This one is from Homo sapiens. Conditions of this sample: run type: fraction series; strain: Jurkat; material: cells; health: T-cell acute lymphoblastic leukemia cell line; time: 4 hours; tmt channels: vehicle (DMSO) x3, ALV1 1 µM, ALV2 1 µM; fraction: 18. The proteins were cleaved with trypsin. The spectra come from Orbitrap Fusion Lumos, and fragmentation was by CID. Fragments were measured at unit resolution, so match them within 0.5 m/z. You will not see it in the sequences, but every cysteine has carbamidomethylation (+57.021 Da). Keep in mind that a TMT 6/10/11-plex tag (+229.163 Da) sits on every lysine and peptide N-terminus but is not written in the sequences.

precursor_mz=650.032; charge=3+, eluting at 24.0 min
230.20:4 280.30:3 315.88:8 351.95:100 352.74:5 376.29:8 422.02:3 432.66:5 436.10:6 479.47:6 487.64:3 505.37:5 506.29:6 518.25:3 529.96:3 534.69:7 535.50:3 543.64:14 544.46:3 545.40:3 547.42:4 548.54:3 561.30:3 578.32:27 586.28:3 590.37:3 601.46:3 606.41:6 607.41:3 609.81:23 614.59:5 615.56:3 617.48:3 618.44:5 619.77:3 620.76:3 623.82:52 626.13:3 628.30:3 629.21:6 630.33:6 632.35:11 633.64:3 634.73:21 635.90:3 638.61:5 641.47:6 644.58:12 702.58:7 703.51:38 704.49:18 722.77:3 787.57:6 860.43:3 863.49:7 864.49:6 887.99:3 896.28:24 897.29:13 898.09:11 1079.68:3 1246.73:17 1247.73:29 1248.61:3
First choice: KDPASQCPTEK 99%
Cleavages seen: 7 of 10; Protein: Transcription regulator protein BACH1 (BACH1, O14867); Residues: 293-303
Explained peaks:
230.20 4 ?
280.30 3 ?
315.88 8 ?
351.95 100 b2^2
352.74 5 ?
376.29 8 y1
422.02 3 ?
432.66 5 ?
436.10 6 ?
479.47 6 b5^2
487.64 3 ?
505.37 5 y2
506.29 6 ?
518.25 3 ?
529.96 3 ?
534.69 7 ?
535.50 3 ?
543.64 14 b6^2
544.46 3 ?
545.40 3 ?
547.42 4 ?
548.54 3 ?
561.30 3 ?
578.32 27 ?
586.28 3 ?
590.37 3 ?
601.46 3 ?
606.41 6 y3
607.41 3 y3+i
609.81 23 ?
614.59 5 ?
615.56 3 ?
617.48 3 ?
618.44 5 ?
619.77 3 ?
620.76 3 ?
623.82 52 y9^2 or b7^2
626.13 3 ?
628.30 3 ?
629.21 6 ?
630.33 6 ?
632.35 11 ?
633.64 3 ?
634.73 21 ?
635.90 3 ?
638.61 5 ?
641.47 6 ?
644.58 12 ?
702.58 7 b2
703.51 38 y4
704.49 18 y4+i
722.77 3 ?
787.57 6 ?
860.43 3 ?
863.49 7 y5
864.49 6 ?
887.99 3 ?
896.28 24 ?
897.29 13 ?
898.09 11 ?
1079.68 3 ?
1246.73 17 y9
1247.73 29 ?
1248.61 3 ?